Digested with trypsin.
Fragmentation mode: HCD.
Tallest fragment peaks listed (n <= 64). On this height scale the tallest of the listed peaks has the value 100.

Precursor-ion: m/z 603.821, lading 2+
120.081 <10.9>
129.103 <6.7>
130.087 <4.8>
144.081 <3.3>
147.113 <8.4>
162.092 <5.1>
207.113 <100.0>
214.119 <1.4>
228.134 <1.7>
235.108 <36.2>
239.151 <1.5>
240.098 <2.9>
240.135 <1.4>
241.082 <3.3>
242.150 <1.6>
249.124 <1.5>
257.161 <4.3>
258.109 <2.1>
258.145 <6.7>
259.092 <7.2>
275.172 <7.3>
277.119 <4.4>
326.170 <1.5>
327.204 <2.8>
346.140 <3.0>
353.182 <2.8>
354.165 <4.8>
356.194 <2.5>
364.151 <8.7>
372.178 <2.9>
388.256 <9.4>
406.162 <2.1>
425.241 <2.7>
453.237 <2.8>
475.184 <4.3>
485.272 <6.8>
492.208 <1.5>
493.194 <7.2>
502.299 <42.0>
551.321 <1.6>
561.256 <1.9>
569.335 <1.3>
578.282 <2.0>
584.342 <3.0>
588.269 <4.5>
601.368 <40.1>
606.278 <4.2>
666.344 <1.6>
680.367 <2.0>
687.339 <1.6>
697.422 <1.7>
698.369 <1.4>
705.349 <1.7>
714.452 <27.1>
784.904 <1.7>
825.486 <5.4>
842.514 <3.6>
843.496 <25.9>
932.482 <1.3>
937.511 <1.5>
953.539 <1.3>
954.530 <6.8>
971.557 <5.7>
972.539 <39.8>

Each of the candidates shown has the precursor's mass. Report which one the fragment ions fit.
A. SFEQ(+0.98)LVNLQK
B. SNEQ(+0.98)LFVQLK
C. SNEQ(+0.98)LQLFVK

The answer is A, SFEQ(+0.98)LVNLQK. How many b and y ions does each candidate match? 14 for A, 2 for B and 1 for C.

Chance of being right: 99%
Interpreted peaks: {"immonium F": 120.081, "y1-H2O": 129.103, "y1-NH3": 130.087, "y1": 147.113, "a2": 207.113, "int(VN)": 214.119, "int(NL)": 228.134, "b2": 235.108, "int(EQ(+0.98)-H2O)": 241.082, "int(LQ)": 242.150, "int(FE-CO)": 249.124, "y2-H2O": 257.161, "y2-NH3": 258.145, "int(EQ(+0.98))": 259.092, "y2": 275.172, "int(FE)": 277.119, "int(LVN)": 327.204, "b3-H2O": 346.140, "int(EQ(+0.98)L-H2O)": 354.165, "int(NLQ)": 356.194, "b3": 364.151, "int(EQ(+0.98)L)": 372.178, "y3": 388.256, "int(FEQ(+0.98))": 406.162, "b4-H2O": 475.184, "y4-NH3": 485.272, "b4": 493.194, "y4": 502.299, "a5": 578.282, "y5-NH3": 584.342, "b5-H2O": 588.269, "y5": 601.368, "b5": 606.278, "b6-H2O": 687.339, "y6-NH3": 697.422, "b6": 705.349, "y6": 714.452, "y7": 843.496, "b8": 932.482, "y8-H2O": 954.530, "y8": 972.539}